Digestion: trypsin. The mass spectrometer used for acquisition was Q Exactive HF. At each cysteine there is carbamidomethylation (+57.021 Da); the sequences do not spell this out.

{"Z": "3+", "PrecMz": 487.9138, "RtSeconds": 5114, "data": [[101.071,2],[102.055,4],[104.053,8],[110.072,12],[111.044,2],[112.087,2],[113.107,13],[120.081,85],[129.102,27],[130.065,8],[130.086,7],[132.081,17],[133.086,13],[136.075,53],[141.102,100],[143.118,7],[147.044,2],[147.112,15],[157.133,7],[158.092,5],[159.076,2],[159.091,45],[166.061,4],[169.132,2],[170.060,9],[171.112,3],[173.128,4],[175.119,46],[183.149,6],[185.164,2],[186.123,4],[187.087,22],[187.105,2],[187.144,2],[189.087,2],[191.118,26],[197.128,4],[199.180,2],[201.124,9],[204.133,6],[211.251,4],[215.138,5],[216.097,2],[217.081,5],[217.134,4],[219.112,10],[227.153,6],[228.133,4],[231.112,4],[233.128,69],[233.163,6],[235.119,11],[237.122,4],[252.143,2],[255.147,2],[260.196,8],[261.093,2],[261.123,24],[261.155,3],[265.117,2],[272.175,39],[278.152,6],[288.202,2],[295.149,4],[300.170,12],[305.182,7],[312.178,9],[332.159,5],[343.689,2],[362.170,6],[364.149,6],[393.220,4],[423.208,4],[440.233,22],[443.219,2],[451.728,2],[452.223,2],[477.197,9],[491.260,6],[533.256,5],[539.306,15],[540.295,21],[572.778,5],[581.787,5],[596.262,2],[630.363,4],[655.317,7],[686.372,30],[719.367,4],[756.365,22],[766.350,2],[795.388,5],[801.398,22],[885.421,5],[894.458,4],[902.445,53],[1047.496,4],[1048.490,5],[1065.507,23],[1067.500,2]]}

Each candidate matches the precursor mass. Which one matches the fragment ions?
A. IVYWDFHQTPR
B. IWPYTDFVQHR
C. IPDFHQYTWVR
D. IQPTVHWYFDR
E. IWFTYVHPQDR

B. Matching the b and y ions to the spectrum gives 2 for A, 13 for B, 1 for C, 2 for D and 3 for E.

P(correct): 98%
Assigned peaks: imm(Q) 101.071 | imm(H) 110.072 | imm(R-NH3) 112.087 | imm(F) 120.081 | imm(Y) 136.075 | y1-NH3 158.092 | imm(W) 159.091 | y1 175.119 | internal TD-CO 189.087 | internal TD 217.081 | internal VQ 228.133 | internal PY-CO 233.128 | internal YT-CO 237.122 | internal PY 261.123 | internal YT 265.117 | a2 272.175 | y2-NH3 295.149 | b2 300.170 | y2 312.178 | y5++ 343.689 | internal PYT 362.170 | internal TDF 364.149 | y3-NH3 423.208 | y3 440.233 | y7-NH3++ 443.219 | y7++ 451.728 | internal PYTD 477.197 | y8++ 533.256 | y4 539.306 | y9-H2O++ 572.778 | y9++ 581.787 | y5 686.372 | y6 801.398 | y7-NH3 885.421 | y7 902.445 | y8-H2O 1047.496 | y8-NH3 1048.490 | y8 1065.507